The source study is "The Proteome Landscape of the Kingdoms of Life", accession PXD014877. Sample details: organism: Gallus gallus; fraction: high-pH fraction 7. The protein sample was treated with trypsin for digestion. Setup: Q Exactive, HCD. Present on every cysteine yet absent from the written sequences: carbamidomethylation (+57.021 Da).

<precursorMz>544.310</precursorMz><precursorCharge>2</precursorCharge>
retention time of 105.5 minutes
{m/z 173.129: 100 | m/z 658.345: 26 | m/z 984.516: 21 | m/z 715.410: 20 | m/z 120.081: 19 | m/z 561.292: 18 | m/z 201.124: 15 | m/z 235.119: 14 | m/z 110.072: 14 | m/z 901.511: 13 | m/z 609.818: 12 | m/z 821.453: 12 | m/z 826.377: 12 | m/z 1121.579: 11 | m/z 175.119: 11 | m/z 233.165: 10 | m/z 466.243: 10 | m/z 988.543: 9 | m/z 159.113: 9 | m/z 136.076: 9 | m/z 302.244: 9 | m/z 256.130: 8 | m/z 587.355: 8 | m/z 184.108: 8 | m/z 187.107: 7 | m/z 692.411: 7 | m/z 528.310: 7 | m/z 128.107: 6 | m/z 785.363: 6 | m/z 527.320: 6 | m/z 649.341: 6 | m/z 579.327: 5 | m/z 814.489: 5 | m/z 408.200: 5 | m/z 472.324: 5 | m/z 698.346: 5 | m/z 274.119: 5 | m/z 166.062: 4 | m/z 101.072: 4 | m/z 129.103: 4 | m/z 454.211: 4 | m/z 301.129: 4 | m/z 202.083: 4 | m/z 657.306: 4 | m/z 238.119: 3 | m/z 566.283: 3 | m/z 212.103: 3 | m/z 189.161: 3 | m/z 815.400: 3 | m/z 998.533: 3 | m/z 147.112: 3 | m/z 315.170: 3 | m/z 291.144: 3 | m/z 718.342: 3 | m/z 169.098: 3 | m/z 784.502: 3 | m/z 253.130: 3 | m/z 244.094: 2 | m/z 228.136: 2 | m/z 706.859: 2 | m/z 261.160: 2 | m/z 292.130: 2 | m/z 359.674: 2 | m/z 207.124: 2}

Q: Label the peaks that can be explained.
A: 101.072 [imm Q]; 159.113 [a2]; 169.098 [b2-H2O]; 175.119 [y1]; 187.107 [b2]; 256.130 [b3-H2O]; 472.324 [y4]; 587.355 [y5]; 715.410 [y6]; 901.511 [y8]; 988.543 [y9]

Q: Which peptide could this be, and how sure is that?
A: VSSVQDLLAR [0.99]